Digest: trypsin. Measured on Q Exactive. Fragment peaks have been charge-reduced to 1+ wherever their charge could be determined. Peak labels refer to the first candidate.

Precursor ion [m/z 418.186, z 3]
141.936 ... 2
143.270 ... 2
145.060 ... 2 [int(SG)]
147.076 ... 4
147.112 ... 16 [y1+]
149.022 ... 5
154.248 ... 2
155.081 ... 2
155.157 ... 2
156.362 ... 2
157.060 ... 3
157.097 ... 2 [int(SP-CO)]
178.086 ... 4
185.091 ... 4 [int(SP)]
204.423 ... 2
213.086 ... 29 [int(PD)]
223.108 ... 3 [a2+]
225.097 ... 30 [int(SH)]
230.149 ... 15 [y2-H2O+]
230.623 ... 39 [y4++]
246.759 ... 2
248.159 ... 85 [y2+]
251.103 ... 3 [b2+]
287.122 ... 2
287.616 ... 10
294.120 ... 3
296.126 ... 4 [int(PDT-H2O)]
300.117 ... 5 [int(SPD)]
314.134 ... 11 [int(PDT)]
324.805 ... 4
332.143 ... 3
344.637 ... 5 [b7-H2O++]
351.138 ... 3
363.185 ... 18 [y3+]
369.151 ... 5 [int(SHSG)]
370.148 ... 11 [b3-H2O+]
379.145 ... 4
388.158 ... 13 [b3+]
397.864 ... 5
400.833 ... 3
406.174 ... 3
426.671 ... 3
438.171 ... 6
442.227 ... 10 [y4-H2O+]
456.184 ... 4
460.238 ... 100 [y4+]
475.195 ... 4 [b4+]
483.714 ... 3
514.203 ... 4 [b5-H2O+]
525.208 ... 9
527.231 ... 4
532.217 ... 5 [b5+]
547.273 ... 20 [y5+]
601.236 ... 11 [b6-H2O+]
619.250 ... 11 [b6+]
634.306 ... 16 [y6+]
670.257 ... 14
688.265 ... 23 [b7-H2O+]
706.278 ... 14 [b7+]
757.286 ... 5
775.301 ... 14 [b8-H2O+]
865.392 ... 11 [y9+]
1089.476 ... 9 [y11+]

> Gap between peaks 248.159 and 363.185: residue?
The gap is 115.026, which matches aspartate (D), residue mass 115.027.

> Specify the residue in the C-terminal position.
Lysine, written K.

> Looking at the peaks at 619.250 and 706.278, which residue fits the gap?
The separation is 87.028, consistent with serine (S) at residue mass 87.032.

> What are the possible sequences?
YSHSGSSSPDTK (99%)